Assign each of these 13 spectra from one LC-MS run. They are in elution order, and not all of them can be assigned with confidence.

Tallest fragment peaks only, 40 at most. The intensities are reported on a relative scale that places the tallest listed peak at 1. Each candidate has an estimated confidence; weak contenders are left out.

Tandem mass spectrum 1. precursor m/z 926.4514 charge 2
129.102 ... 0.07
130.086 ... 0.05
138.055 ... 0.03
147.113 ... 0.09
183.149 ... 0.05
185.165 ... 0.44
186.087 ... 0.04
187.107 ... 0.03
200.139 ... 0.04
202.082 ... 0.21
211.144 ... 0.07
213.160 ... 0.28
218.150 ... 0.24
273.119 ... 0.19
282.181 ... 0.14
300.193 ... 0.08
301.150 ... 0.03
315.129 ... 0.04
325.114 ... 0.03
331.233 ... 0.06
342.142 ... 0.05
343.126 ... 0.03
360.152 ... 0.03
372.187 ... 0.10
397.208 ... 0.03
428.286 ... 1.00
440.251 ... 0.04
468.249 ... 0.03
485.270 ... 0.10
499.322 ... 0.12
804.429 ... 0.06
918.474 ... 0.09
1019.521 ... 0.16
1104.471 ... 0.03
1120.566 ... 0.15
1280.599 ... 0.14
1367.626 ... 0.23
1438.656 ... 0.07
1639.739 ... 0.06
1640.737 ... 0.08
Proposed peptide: no reliable match

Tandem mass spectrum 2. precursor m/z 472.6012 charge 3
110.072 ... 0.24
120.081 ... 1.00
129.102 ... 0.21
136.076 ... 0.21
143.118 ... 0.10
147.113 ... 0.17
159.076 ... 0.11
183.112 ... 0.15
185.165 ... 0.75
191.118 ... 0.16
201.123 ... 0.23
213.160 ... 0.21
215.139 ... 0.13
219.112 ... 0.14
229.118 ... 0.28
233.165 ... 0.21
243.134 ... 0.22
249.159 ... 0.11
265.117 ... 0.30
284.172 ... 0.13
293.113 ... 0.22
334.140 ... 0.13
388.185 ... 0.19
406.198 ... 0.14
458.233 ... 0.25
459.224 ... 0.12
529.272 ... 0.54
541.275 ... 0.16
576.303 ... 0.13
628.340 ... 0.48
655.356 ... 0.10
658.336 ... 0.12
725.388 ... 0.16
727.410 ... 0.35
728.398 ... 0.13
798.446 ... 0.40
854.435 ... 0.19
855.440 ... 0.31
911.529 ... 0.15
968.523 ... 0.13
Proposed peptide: VIQ[Deamidated]YLAVVASSHK - high
Monoisotopic mass: 1414.7820 Da
Fragment ions:
- 110.07: H immonium
- 129.10: y1-H2O
- 136.08: Y immonium
- 147.11: y1
- 159.08: internal AS
- 185.17: a2
- 213.16: b2
- 215.14: internal IQ[Deamidated]-CO
- 243.13: internal IQ[Deamidated]
- 265.12: internal Q[Deamidated]Y-CO
- 284.17: y2
- 293.11: internal Q[Deamidated]Y
- 406.20: internal IQ[Deamidated]Y
- 458.23: y4
- 529.27: y5
- 628.34: y6
- 727.41: y7
- 798.45: y8
- 911.53: y9

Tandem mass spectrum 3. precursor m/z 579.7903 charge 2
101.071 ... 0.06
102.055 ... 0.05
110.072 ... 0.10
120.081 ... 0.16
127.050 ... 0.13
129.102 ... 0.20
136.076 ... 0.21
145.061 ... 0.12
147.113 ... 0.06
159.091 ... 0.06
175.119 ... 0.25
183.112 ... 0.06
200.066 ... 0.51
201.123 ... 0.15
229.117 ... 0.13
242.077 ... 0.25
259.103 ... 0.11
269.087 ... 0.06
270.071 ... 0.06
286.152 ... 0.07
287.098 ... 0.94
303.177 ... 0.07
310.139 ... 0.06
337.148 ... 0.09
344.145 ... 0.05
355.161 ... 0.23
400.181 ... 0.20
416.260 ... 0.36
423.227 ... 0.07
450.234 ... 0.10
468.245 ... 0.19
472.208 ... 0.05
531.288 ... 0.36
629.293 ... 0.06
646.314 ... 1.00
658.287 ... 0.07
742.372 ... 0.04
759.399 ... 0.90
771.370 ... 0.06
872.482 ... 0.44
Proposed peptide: [Carbamidomethyl]-DNLIDDLQR - low; alternatively D[Carbamidomethyl]NLIDDLQR - very low
The peaks do not settle the modification site.
Fragment ions for the first candidate:
- 101.07: Q immonium
- 145.06: a1
- 175.12: y1
- 201.12: internal ID-CO
- 229.12: internal ID
- 259.10: a2
- 269.09: b2-H2O
- 270.07: b2-NH3
- 286.15: y2-NH3
- 287.10: b2
- 303.18: y2
- 344.15: internal IDD
- 400.18: b3
- 416.26: y3
- 531.29: y4
- 629.29: y5-NH3
- 646.31: y5
- 742.37: y6-NH3
- 759.40: y6
- 872.48: y7

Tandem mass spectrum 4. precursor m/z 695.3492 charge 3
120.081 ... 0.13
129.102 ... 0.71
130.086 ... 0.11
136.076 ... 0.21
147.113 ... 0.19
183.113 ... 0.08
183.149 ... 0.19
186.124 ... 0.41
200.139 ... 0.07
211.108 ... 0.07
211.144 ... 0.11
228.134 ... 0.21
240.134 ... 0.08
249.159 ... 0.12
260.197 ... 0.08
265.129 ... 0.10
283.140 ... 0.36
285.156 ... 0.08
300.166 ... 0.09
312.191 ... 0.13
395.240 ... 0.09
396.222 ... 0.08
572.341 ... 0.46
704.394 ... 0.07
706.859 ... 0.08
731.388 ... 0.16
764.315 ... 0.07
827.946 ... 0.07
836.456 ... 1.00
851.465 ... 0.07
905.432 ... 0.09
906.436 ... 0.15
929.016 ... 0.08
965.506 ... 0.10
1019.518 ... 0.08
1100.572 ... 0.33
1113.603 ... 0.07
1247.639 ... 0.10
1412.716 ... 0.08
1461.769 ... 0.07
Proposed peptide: VQEKC[Trioxidation]QLEINFNTLQTK - very low
Fragment ions:
- 120.08: F immonium
- 129.10: y1-H2O
- 130.09: y1-NH3
- 147.11: y1
- 200.14: a2
- 211.11: b2-NH3
- 228.13: b2
- 572.34: y5-H2O
- 704.39: y6
- 851.47: y7
- 965.51: y8

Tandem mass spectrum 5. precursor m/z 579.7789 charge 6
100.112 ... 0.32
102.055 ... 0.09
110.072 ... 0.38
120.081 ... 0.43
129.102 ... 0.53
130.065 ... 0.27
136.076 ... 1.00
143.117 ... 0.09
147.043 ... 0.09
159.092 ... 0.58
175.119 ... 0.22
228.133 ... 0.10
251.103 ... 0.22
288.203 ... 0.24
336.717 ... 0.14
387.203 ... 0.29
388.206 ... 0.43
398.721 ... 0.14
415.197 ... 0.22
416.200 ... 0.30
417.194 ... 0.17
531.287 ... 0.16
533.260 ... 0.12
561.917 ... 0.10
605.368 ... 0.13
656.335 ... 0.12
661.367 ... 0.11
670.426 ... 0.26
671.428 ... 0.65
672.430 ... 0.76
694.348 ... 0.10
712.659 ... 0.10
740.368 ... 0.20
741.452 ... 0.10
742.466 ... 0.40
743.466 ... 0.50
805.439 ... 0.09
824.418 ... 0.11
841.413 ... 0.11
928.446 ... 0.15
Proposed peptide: no peptide assigned

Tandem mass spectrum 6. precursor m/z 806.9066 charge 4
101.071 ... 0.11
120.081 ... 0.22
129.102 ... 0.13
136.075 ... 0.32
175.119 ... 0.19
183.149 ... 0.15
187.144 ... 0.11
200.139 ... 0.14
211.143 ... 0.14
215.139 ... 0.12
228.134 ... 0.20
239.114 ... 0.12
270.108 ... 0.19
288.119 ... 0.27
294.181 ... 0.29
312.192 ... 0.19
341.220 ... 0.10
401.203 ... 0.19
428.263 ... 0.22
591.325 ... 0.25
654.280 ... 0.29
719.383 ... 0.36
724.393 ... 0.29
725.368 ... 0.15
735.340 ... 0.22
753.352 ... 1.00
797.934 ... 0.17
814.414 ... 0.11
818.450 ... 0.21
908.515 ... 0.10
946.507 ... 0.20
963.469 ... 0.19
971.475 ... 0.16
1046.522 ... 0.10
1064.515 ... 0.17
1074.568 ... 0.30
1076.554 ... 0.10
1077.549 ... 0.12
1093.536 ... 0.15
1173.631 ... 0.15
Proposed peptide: [Formyl]-TTGIVLDSGDGVTHNVPIYEGYALPHAIMR - very low
Fragment ions:
- 136.08: Y immonium
- 175.12: y1
- 270.11: b3-H2O
- 288.12: b3
- 401.20: b4
- 724.39: y6
- 908.52: y8

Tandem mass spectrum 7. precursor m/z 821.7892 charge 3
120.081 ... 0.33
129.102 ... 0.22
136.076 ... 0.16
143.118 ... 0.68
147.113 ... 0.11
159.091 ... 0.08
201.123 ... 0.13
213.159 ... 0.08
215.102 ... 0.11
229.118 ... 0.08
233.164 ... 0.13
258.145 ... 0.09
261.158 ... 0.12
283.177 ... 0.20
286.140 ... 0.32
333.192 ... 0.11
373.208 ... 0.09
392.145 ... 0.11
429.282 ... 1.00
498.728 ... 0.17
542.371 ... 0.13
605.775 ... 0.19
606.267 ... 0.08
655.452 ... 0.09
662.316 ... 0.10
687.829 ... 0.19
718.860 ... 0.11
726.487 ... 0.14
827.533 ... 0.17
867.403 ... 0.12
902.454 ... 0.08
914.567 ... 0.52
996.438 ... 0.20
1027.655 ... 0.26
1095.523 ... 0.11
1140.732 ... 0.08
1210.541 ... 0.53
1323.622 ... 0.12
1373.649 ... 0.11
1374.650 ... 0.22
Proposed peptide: LFAQQC[Trioxidation]KEVDILISTALIPGKK - high
Monoisotopic mass: 2462.3454 Da
Fragment ions:
- 120.08: F immonium
- 129.10: y1-H2O
- 147.11: y1
- 201.12: internal IS
- 215.10: internal VD
- 229.12: internal EV
- 233.16: a2
- 258.15: internal KE
- 261.16: b2
- 283.18: internal PGK
- 373.21: internal ISTA
- 429.28: y4
- 498.73: b8 2+
- 542.37: y5
- 605.78: b10 2+
- 655.45: y6
- 662.32: b11 2+
- 718.86: b12 2+
- 726.49: y7
- 827.53: y8
- 867.40: b7
- 914.57: y9
- 996.44: b8
- 1027.66: y10
- 1095.52: b9
- 1140.73: y11
- 1210.54: b10
- 1323.62: b11

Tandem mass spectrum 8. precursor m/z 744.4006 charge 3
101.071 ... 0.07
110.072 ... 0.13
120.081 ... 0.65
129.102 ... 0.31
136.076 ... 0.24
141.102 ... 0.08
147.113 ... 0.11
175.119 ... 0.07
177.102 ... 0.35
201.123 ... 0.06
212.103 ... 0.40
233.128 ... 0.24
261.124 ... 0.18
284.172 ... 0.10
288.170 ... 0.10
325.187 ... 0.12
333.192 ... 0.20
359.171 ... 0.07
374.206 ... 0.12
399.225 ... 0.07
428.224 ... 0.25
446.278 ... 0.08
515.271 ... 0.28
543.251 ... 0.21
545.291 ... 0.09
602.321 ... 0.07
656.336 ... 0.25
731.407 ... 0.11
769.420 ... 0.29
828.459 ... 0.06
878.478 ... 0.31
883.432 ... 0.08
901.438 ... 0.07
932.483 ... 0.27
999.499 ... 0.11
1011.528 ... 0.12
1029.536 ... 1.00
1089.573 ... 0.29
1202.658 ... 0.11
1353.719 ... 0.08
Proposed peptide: [Carbamidomethyl]-FKLGLDFPNLPYLIDGSHK - low; alternatively FK[Carbamidomethyl]LGLDFPNLPYLIDGSHK - very low
The peaks do not settle the modification site.
Fragment ions for the first candidate:
- 110.07: H immonium
- 120.08: F immonium
- 129.10: y1-H2O
- 136.08: Y immonium
- 147.11: y1
- 177.10: a1
- 212.10: internal PN
- 233.13: internal PY-CO
- 261.12: internal PY
- 284.17: y2
- 325.19: internal PNL
- 333.19: b2
- 359.17: internal FPN
- 374.21: internal LPY
- 399.23: internal LGLD
- 428.22: y4
- 446.28: b3
- 515.27: y9 2+
- 543.25: y5
- 545.29: b9 2+
- 602.32: internal PYLID
- 656.34: y6
- 731.41: b6
- 769.42: y7
- 878.48: b7
- 932.48: y8
- 1011.53: y9-H2O
- 1029.54: y9
- 1089.57: b9
- 1202.66: b10
- 1353.72: y12

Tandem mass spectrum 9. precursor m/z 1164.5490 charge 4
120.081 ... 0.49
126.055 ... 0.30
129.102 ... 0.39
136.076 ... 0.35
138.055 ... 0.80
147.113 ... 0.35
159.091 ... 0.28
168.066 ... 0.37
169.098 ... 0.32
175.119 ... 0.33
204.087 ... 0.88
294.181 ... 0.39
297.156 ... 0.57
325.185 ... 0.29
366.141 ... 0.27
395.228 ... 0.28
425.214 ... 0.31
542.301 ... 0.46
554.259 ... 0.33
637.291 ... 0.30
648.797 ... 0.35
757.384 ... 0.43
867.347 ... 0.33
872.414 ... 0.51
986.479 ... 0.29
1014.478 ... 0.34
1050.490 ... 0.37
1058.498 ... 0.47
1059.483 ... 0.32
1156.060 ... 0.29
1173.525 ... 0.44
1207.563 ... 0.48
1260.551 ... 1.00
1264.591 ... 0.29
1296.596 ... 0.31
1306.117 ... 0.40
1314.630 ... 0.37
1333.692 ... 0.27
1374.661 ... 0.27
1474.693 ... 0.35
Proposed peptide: no peptide assigned

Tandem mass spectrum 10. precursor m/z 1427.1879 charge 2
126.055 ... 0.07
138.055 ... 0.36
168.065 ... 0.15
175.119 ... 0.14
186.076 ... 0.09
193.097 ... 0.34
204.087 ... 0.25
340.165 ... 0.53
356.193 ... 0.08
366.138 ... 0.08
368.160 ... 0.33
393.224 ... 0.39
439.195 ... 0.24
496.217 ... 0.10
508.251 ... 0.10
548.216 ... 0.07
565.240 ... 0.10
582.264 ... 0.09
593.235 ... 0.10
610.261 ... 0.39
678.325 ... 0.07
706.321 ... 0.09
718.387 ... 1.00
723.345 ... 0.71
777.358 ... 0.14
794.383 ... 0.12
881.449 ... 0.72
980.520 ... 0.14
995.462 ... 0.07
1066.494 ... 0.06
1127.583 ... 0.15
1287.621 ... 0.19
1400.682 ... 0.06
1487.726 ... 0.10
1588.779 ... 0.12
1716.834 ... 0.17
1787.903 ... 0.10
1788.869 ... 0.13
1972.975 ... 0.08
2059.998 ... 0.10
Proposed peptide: [Carbamidomethyl]-YFAGNLASGGAAGATSLC[Carbamidomethyl]FVYPLDFAR - moderate
Fragment ions:
- 175.12: y1
- 193.10: a1
- 340.17: a2
- 356.19: internal AGNL
- 368.16: b2
- 393.22: y3
- 439.20: b3
- 496.22: b4
- 508.25: y4
- 582.26: a5
- 593.24: b5-NH3
- 610.26: b5
- 706.32: b6-NH3
- 718.39: y6
- 723.35: b6
- 777.36: b7-NH3
- 794.38: b7
- 881.45: y7
- 980.52: y8
- 995.46: b10
- 1066.49: b11
- 1127.58: y9
- 1287.62: y10
- 1400.68: y11
- 1487.73: y12
- 1588.78: y13
- 1716.83: y15
- 1787.90: y16
- 1972.98: y19
- 2060.00: y20

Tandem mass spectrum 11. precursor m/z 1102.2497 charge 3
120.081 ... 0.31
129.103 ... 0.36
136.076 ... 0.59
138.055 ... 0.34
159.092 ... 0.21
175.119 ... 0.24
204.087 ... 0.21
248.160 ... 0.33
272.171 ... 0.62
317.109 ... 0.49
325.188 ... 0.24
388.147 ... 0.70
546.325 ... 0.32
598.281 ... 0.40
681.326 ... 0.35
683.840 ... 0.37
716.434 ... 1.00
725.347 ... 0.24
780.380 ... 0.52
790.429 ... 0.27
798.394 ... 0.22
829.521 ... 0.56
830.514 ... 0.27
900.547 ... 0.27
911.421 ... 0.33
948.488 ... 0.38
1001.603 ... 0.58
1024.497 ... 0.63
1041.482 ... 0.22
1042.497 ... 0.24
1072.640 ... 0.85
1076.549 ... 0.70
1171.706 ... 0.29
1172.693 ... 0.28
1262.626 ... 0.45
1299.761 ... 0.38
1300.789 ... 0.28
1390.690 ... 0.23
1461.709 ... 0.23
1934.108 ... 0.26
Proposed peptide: [Carbamidomethyl]-SGDAPLTVNELGTAYVSATTGAVATALGLNALTK - very low
Fragment ions:
- 129.10: y1-H2O
- 136.08: Y immonium
- 248.16: y2
- 317.11: b3
- 388.15: b4
- 546.33: y5
- 598.28: b6
- 681.33: b7-H2O
- 716.43: y7
- 780.38: b8-H2O
- 798.39: b8
- 829.52: y8
- 900.55: y9
- 1001.60: y10
- 1041.48: b10
- 1072.64: y11
- 1171.71: y12
- 1299.76: y14

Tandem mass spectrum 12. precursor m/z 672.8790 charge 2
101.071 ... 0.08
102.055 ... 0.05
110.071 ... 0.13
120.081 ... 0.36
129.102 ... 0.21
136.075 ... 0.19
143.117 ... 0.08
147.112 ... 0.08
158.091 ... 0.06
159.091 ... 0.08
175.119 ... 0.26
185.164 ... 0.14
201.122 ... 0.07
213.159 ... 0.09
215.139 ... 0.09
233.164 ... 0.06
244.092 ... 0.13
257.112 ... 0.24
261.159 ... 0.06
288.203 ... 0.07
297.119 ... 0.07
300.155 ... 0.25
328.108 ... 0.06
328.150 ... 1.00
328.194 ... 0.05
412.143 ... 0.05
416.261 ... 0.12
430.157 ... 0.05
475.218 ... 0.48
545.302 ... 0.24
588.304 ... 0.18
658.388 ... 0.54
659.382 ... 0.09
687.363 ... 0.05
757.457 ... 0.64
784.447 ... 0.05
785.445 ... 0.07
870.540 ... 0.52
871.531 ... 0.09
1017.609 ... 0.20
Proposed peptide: [Formyl]-LDAFLVLEQLR - high
Monoisotopic mass: 1343.7449 Da
Fragment ions:
- 101.07: Q immonium
- 102.06: E immonium
- 120.08: F immonium
- 158.09: y1-NH3
- 175.12: y1
- 185.16: internal LV-CO
- 213.16: internal LV
- 233.16: internal FL-CO
- 257.11: b2
- 261.16: internal FL
- 288.20: y2
- 300.16: a3
- 328.15: b3
- 416.26: y3
- 475.22: b4
- 545.30: y4
- 588.30: b5
- 658.39: y5
- 757.46: y6
- 870.54: y7
- 1017.61: y8

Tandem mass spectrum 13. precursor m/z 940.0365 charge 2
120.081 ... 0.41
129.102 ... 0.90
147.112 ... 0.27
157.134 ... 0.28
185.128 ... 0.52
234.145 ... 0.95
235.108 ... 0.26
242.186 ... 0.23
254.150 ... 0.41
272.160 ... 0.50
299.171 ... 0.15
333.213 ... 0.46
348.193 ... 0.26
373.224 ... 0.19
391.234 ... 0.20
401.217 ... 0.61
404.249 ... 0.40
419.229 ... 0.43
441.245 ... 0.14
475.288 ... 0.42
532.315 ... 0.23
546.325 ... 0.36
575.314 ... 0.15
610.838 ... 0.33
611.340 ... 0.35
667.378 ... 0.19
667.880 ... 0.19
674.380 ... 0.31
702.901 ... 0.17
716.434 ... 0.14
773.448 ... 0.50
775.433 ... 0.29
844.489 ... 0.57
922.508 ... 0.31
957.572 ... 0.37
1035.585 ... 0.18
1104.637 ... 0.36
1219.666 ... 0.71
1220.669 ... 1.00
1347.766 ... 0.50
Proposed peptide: ALSFLKDFLAGGIAAAVSK - very high
Monoisotopic mass: 1878.0615 Da
Fragment ions:
- 120.08: F immonium
- 129.10: y1-H2O
- 147.11: y1
- 157.13: a2
- 185.13: b2
- 234.15: y2
- 235.11: internal SF
- 242.19: internal LK
- 254.15: b3-H2O
- 272.16: b3
- 299.17: internal LAGG
- 333.21: y3
- 348.19: internal LSF
- 391.23: a4
- 401.22: b4-H2O
- 404.25: y4
- 419.23: b4
- 475.29: y5
- 532.32: b5
- 546.33: y6
- 610.84: b12 2+
- 611.34: b12 2+ isotope
- 667.38: b13 2+
- 667.88: b13 2+ isotope
- 674.38: y14 2+
- 702.90: b14 2+
- 716.43: y8
- 773.45: y9
- 775.43: b7
- 844.49: y10
- 922.51: b8
- 957.57: y11
- 1035.59: b9
- 1104.64: y12
- 1219.67: y13
- 1220.67: b12
- 1347.77: y14

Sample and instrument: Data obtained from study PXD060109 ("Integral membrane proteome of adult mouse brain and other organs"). Sampled organism(s): Mus musculus. Recorded for this sample: genotype: wild type; material: bladder; extract: integral membrane fraction (carbonate-extracted); time: adult. Cleaved with trypsin.